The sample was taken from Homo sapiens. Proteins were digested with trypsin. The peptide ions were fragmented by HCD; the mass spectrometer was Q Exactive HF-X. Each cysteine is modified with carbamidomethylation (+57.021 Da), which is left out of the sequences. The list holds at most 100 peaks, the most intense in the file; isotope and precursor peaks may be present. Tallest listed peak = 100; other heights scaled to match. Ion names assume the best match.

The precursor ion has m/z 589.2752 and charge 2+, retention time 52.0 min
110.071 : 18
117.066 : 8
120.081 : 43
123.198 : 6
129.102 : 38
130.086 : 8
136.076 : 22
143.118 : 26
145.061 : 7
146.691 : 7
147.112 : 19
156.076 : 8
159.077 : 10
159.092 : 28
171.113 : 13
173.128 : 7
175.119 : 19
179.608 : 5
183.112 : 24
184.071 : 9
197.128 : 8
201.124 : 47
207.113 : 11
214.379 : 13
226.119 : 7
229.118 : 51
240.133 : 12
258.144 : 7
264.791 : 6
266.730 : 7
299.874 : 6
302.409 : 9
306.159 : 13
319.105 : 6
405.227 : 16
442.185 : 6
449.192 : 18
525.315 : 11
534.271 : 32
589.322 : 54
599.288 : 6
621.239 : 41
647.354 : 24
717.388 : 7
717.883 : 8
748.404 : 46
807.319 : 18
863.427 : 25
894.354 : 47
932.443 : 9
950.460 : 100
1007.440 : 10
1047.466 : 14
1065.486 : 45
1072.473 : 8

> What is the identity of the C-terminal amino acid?
R, that is, arginine.

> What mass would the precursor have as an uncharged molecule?
1176.536 Da, the result of (m/z minus 1.00728) times 2.

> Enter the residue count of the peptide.
Its length is 11 residues.

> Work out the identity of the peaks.
175.12 y1+; 449.19 y4+; 621.24 y6+; 807.32 y7+; 894.35 y8+; 1007.44 y9+; 171.11 b2+; 143.12 a2+; 159.09 W immonium

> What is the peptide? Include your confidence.
GIISWGDGCGR, 99%